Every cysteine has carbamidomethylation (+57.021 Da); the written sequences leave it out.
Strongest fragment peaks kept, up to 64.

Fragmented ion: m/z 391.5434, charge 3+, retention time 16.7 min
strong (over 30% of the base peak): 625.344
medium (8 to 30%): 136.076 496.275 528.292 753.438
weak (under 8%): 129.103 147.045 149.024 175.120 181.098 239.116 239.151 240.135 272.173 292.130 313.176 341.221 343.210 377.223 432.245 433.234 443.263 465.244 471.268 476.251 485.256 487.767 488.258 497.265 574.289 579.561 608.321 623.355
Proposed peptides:
1. YQQKPGQAPR (confidence 0.99)
Mods: none; Calculated monoisotopic mass: 1171.6098 Da; Share of listed intensity explained: 68%; Bond coverage: 8 of 9; Observed mass: 1171.608 Da; Order taken from the database: Y1-Q2
Fragment assignments: 136.076 (imm. Y), 175.120 (y1), 272.173 (y2), 292.130 (b2), 313.176 (y6 2+), 343.210 (y3), 377.223 (y7 2+), 471.268 (y4), 528.292 (y5), 608.321 (y6-NH3), 625.344 (y6), 753.438 (y7)

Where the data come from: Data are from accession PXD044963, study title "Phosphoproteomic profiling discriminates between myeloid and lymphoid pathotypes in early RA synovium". The sample comes from Homo sapiens. Recorded for this sample: material: synovial tissue biopsy; clinical group: rheumatoid arthritis, myeloid pathotype; treatment: none (treatment-naive); extract: total proteome. Digestion: trypsin. MS instrument: Q Exactive.